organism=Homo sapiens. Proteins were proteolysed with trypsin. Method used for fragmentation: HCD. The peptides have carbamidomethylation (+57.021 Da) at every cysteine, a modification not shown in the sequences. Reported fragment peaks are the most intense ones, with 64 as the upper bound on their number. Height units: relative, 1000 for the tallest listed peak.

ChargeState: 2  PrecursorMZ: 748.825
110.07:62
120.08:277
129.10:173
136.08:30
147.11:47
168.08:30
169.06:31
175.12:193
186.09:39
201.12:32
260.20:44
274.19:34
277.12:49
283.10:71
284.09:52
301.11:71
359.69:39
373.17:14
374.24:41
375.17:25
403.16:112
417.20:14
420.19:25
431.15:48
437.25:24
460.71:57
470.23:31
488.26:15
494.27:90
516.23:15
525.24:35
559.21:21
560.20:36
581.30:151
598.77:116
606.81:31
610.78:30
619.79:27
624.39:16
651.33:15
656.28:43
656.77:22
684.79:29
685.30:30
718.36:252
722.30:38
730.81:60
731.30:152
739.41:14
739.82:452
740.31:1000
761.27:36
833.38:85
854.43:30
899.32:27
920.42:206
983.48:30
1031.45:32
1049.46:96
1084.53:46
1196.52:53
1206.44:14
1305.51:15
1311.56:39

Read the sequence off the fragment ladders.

The precursor, m/z 748.825 with charge state 2+, has neutral mass 1495.635 Da.

y ladder, starting at 19.018 for water plus a proton, read from the C-terminus:
y1 175.12: +156.10 = R
y2 274.19: +99.07 = V
y3 437.25: +163.06 = Y
y4 494.27: +57.02 = G
y5 581.30: +87.03 = S
y6 718.36: +137.06 = H
y7 833.38: +115.02 = D
y8 920.42: +87.04 = S
y9 1049.46: +129.04 = E
y10 1196.52: +147.06 = F
y11 1311.56: +115.04 = D
Spacing between the final y ion and MH+: 185.08 = a gap consistent with A + N, or G + Q

Reading from the N-terminal end, the b series starts at a proton (1.007):
b2 186.09: +185.08 = a gap consistent with A + N, or G + Q
b3 301.11: +115.02 = D

Putting the steps together: [185.08 Da]DFESDHSGYVR. This is not a full sequence.

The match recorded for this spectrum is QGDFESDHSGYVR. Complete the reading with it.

The gap of 185.08 is QG, calculated 185.080.
The peptide's calculated mass is 1495.633 Da.

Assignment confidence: almost certain
Peak assignments: H immonium (110.07), F immonium (120.08), Y immonium (136.08), b2-H2O (168.08), b2-NH3 (169.06), y1 (175.12), b2 (186.09), y2 (274.19), int(FE) (277.12), b3-H2O (283.10), b3-NH3 (284.09), b3 (301.11), y6²⁺ (359.69), y7²⁺ (417.20), b4-NH3 (431.15), y3 (437.25), y8²⁺ (460.71), y4 (494.27), y9-H2O²⁺ (516.23), y9²⁺ (525.24), b5-H2O (559.21), b5-NH3 (560.20), y5 (581.30), y10²⁺ (598.77), y11²⁺ (656.28), y12²⁺ (684.79), y6 (718.36), precursor-H2O²⁺ (739.82), precursor-NH3²⁺ (740.31), b7-H2O (761.27), y7 (833.38), b8-NH3 (899.32), y8 (920.42), y9-H2O (1031.45), y9 (1049.46), y10 (1196.52), b11-NH3 (1206.44), b12-NH3 (1305.51), y11 (1311.56)